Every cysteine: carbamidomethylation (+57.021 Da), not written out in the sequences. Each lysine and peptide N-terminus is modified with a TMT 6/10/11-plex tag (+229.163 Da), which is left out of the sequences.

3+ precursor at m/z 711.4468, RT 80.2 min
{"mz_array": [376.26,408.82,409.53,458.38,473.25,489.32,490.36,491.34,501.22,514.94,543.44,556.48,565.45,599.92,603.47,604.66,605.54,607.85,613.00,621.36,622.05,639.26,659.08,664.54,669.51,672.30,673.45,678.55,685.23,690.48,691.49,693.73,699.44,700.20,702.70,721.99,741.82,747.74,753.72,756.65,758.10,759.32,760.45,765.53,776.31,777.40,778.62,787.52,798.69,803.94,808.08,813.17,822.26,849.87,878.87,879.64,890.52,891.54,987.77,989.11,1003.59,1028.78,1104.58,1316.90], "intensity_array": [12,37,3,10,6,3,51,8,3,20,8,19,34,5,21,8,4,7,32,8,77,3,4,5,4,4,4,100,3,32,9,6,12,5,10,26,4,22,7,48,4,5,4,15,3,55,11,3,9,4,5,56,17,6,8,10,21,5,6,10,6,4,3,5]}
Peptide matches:
#1 KNDVLTLLSSINK (0.99)
Modified residues: only the fixed ones | Molecular formula: C87[13C]12H173N20[15N]3O27 | Calculated monoisotopic mass: 2131.3185 Da | Precursor mass error: +0.0 ppm | Cleavages seen: 10 of 12 | Protein match: Spectrin alpha chain, erythrocytic 1 (Spta1, P08032) | Location: 998-1010 | Neutral mass: 2131.319 Da | Residues the ladder does not order: K1-D3
What each peak is: b8++ 678.55; b7++ 622.05; b11-H2O++ 813.17; y5 777.40; y2 490.36; b10-H2O++ 756.65; b3++ 408.82; b6++ 565.45; b7-H2O++ 613.00; y4 690.48; b9++ 721.99; y3 603.47; y6 890.52; b5++ 514.94; b6-H2O++ 556.48; b11++ 822.26; b10++ 765.53; y1 376.26; b4++ 458.38; y4 13C 691.49; b12++ 878.87; y2 13C 491.34; y3 13C 604.66; y7 1003.59; y6 13C 891.54; y10 1316.90; b5 1028.78; y10++ 659.08; b8-H2O++ 669.51; y8 1104.58

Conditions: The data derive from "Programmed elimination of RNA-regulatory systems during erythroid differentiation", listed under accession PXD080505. Species listed for the study: Homo sapiens and Mus musculus. Sample conditions: material: sorted blood reticulocytes; method: TMT multiplexed, SPS-MS3 with FAIMS; fraction: BPRP fraction 02. The digestion used trypsin. Tandem mass spectra were obtained by CID. Fragment m/z values are accurate only to about 0.5.